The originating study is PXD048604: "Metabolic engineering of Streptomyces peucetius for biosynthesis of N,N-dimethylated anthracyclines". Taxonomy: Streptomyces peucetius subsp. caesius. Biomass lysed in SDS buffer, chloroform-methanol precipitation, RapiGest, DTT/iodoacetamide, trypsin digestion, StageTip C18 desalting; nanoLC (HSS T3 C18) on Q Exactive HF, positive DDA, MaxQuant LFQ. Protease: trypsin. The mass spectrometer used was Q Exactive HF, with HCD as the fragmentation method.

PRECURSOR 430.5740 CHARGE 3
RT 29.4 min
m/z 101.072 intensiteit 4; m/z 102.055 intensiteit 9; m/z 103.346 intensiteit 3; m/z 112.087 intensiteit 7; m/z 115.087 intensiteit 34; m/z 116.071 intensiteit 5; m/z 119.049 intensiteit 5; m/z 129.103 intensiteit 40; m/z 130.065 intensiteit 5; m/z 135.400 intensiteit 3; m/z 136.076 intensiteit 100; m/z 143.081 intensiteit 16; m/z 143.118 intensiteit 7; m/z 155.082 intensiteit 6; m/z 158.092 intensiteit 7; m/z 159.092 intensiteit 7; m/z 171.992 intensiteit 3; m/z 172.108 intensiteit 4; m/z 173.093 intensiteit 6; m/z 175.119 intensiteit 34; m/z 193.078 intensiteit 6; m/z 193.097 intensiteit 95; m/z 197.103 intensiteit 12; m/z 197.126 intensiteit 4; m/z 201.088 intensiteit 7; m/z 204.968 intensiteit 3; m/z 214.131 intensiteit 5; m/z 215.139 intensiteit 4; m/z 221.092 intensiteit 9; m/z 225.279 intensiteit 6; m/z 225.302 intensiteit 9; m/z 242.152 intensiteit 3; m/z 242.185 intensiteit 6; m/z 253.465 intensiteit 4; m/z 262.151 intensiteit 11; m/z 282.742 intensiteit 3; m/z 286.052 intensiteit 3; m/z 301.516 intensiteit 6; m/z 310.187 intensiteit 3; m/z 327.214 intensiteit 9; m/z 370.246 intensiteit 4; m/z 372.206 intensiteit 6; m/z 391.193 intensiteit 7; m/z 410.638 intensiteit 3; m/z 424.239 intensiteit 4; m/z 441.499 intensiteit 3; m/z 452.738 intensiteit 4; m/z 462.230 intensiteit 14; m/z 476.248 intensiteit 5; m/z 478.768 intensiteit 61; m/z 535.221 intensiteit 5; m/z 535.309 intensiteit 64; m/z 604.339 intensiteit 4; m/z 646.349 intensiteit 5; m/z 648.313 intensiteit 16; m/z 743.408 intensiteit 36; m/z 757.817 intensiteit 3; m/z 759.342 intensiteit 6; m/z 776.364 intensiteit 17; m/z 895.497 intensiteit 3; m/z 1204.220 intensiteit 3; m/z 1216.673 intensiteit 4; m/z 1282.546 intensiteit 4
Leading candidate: GYLGRPGLTAER (prob. 90%)
Modified residues: none
Monoisotopic mass: 1288.6888 Da
Share of listed intensity explained: 60%
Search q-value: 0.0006
Precursor neutral mass: 1288.700 Da
Marked peaks:
m/z 101.072 intensiteit 4 (?); m/z 102.055 intensiteit 9 (imm E); m/z 103.346 intensiteit 3 (?); m/z 112.087 intensiteit 7 (imm R-NH3); m/z 115.087 intensiteit 34 (?); m/z 116.071 intensiteit 5 (?); m/z 119.049 intensiteit 5 (?); m/z 129.103 intensiteit 40 (?); m/z 130.065 intensiteit 5 (?); m/z 135.400 intensiteit 3 (?); m/z 136.076 intensiteit 100 (imm Y); m/z 143.081 intensiteit 16 (?); m/z 143.118 intensiteit 7 (?); m/z 155.082 intensiteit 6 (internal PG); m/z 158.092 intensiteit 7 (y(1)-NH3); m/z 159.092 intensiteit 7 (?); m/z 171.992 intensiteit 3 (?); m/z 172.108 intensiteit 4 (?); m/z 173.093 intensiteit 6 (internal TA); m/z 175.119 intensiteit 34 (y(1)); m/z 193.078 intensiteit 6 (?); m/z 193.097 intensiteit 95 (a(2)); m/z 197.103 intensiteit 12 (?); m/z 197.126 intensiteit 4 (?); m/z 201.088 intensiteit 7 (internal AE); m/z 204.968 intensiteit 3 (?); m/z 214.131 intensiteit 5 (internal GR); m/z 215.139 intensiteit 4 (internal LT); m/z 221.092 intensiteit 9 (b(2)); m/z 225.279 intensiteit 6 (?); m/z 225.302 intensiteit 9 (?); m/z 242.152 intensiteit 3 (?); m/z 242.185 intensiteit 6 (?); m/z 253.465 intensiteit 4 (?); m/z 262.151 intensiteit 11 (?); m/z 282.742 intensiteit 3 (?); m/z 286.052 intensiteit 3 (?); m/z 301.516 intensiteit 6 (?); m/z 310.187 intensiteit 3 (?); m/z 327.214 intensiteit 9 (internal LGR); m/z 370.246 intensiteit 4 (?); m/z 372.206 intensiteit 6 (y(7) 2+); m/z 391.193 intensiteit 7 (?); m/z 410.638 intensiteit 3 (?); m/z 424.239 intensiteit 4 (?); m/z 441.499 intensiteit 3 (?); m/z 452.738 intensiteit 4 (?); m/z 462.230 intensiteit 14 (?); m/z 476.248 intensiteit 5 (y(4)); m/z 478.768 intensiteit 61 (y(9) 2+); m/z 535.221 intensiteit 5 (?); m/z 535.309 intensiteit 64 (y(10) 2+); m/z 604.339 intensiteit 4 (?); m/z 646.349 intensiteit 5 (y(6)); m/z 648.313 intensiteit 16 (?); m/z 743.408 intensiteit 36 (y(7)); m/z 757.817 intensiteit 3 (?); m/z 759.342 intensiteit 6 (?); m/z 776.364 intensiteit 17 (?); m/z 895.497 intensiteit 3 (?); m/z 1204.220 intensiteit 3 (?); m/z 1216.673 intensiteit 4 (?); m/z 1282.546 intensiteit 4 (?)